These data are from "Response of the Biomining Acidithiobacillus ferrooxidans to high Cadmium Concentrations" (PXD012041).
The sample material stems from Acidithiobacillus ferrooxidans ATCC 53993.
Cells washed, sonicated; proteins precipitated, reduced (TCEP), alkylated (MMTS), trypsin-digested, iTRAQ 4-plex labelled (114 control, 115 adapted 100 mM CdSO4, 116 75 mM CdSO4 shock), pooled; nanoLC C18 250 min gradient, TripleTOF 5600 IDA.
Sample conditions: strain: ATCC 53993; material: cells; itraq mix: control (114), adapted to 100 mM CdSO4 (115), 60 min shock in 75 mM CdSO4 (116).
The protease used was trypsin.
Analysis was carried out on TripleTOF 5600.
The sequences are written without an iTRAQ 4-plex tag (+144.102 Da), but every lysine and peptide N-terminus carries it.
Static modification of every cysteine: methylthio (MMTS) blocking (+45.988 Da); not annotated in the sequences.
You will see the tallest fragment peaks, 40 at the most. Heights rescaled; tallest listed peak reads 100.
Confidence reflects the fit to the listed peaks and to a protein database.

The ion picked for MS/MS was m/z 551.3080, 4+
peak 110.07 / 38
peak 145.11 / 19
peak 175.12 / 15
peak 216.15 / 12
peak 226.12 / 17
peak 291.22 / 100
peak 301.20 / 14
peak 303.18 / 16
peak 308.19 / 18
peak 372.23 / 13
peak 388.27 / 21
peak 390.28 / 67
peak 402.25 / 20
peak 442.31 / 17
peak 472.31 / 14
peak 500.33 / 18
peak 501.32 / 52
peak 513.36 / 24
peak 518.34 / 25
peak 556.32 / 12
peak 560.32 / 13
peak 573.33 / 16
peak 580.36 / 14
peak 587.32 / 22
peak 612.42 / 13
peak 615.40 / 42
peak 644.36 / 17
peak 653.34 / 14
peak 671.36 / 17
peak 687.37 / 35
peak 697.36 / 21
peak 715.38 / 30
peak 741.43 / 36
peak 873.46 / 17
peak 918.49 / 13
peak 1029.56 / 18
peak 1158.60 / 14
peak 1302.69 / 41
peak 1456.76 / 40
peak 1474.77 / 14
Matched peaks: 175.12 y1 +R, 644.36 y6, 741.43 y7 +P, 216.15 b1 +A, 442.31 b3 +II, 513.36 b4 +A, 612.42 b5 +V, 110.07 Imm-H, 145.11 tag ion
Best hit: AIIAVHEGM[+15.9949]EIHPGDILAR
Conf.: strong
Error: +12.7 ppm; Matched intensity: 20%; Bond coverage: 7 of 18; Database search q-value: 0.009; Species: Acidithiobacillus ferrooxidans